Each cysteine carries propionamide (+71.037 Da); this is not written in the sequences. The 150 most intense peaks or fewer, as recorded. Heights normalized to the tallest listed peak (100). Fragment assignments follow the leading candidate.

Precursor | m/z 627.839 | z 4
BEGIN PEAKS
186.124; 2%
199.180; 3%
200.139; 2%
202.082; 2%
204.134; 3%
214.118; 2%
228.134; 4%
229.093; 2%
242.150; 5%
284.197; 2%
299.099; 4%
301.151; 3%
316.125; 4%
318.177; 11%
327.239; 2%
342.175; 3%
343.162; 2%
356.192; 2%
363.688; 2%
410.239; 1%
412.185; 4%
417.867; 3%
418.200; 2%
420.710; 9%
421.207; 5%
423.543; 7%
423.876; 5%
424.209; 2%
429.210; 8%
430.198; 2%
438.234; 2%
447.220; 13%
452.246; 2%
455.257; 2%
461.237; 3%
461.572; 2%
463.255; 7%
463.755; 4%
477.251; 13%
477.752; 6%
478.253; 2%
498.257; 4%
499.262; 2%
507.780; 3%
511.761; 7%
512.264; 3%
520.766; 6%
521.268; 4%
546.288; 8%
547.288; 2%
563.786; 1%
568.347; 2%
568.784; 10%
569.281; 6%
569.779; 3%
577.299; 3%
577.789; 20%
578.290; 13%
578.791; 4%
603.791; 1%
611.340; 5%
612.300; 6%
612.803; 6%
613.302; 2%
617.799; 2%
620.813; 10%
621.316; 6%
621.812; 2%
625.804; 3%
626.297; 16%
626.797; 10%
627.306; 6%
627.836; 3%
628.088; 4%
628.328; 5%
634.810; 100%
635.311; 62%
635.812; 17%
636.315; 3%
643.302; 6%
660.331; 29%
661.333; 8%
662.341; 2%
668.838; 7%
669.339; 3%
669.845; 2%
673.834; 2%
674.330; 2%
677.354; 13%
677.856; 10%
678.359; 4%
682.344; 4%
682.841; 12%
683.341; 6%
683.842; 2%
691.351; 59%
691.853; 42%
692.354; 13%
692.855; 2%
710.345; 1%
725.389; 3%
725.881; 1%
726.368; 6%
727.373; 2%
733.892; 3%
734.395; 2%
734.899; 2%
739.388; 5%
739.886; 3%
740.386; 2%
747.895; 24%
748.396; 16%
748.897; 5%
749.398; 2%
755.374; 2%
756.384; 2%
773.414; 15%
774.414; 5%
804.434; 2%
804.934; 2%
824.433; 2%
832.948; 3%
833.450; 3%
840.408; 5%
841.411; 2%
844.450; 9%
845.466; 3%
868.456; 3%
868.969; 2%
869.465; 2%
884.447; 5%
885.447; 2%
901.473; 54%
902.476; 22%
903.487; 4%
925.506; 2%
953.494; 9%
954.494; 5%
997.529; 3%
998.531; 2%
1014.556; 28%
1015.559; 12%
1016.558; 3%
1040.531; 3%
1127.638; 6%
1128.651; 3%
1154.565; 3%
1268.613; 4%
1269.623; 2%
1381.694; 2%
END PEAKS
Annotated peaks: y2-H2O at 186.124; int(NI-CO) at 200.139; int(SN) at 202.082; y2 at 204.134; int(NV) at 214.118; int(NI) at 228.134; int(NN) at 229.093; int(IGA) at 242.150; int(LIG) at 284.197; y3-NH3 at 301.151; int(SNN) at 316.125; y3 at 318.177; int(NNL) at 342.175; int(LDN) at 343.162; int(GAIN) at 356.192; b6(2+) at 363.688; b7(2+) at 420.710; b7(2+) M+1 at 421.207; b11(3+) at 423.543; b11(3+) M+1 at 423.876; b11(3+) M+2 at 424.209; y4-H2O at 429.210; y4 at 447.220; int(NNLL) at 455.257; b12(3+) at 461.237; b12(3+) M+1 at 461.572; b8(2+) at 477.251; b8(2+) M+1 at 477.752; b8(2+) M+2 at 478.253; b4 at 498.257; b4 M+1 at 499.262; y10(2+) at 507.780; b9-H2O(2+) at 511.761; b9-H2O(2+) M+1 at 512.264; b9(2+) at 520.766; b9(2+) M+1 at 521.268; y5 at 546.288; y5 M+1 at 547.288; b10-H2O(2+) at 568.784; b10-H2O(2+) M+1 at 569.281; b10-H2O(2+) M+2 at 569.779; b10(2+) at 577.789; b10(2+) M+1 at 578.290; b10(2+) M+2 at 578.791; b5 at 611.340; b11-H2O(2+) at 625.804; precursor(4+) at 627.836; precursor(4+) M+1 at 628.088; b11(2+) at 634.810; b11(2+) M+1 at 635.311; b11(2+) M+2 at 635.812; b11(2+) M+3 at 636.315; y6-NH3 at 643.302; y6 at 660.331; y6 M+1 at 661.333; y6 M+2 at 662.341; b12-H2O(2+) at 682.344; b12-NH3(2+) at 682.841; b12-NH3(2+) M+1 at 683.341; b12-NH3(2+) M+2 at 683.842; b12(2+) at 691.351; b12(2+) M+1 at 691.853; b12(2+) M+2 at 692.354; b12(2+) M+3 at 692.855; b6 at 726.368; b6 M+1 at 727.373; b13(2+) at 747.895; b13(2+) M+1 at 748.396; b13(2+) M+2 at 748.897; b13(2+) M+3 at 749.398; y7 at 773.414; y7 M+1 at 774.414; b14(2+) at 804.434; b14(2+) M+1 at 804.934; b15-NH3(2+) at 824.433; b15(2+) at 832.948; b15(2+) M+1 at 833.450; b7 at 840.408; b7 M+1 at 841.411; y8 at 844.450; b16(2+) at 868.456; y9-NH3 at 884.447; y9-NH3 M+1 at 885.447; y9 at 901.473; y9 M+1 at 902.476; y9 M+2 at 903.487; b8 at 953.494; b8 M+1 at 954.494; y10-NH3 at 997.529; y10-NH3 M+1 at 998.531; y10 at 1014.556; y10 M+1 at 1015.559; y10 M+2 at 1016.558; b9 at 1040.531; y11 at 1127.638; b10 at 1154.565; b11 at 1268.613; b11 M+1 at 1269.623; b12 at 1381.694
Possible sequences:
- FRGHLDNISNNLLIGAINVENGK [0.99]
Chemical formula: C109H178N34O34
Calculated mass: 2507.3245 Da
Bonds covered: 18 of 22
From protein: Aconitate hydratase, mitochondrial (ACO2, P20004)
Location: 606-628
Measured neutral mass: 2507.327 Da
Order taken from the database: F1-H4, G22-K23

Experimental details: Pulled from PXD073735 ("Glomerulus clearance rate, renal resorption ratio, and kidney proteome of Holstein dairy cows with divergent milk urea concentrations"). Sample organism: Bos taurus. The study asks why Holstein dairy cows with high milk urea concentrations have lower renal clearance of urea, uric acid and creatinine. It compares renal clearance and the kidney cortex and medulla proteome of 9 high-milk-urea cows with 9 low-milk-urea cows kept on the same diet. Experimental condition: strain: German Holstein; material: kidney cortex and medulla; medium: total mixed ration, 15% crude protein. Enzyme used for proteolysis: trypsin. Run on Q Exactive HF.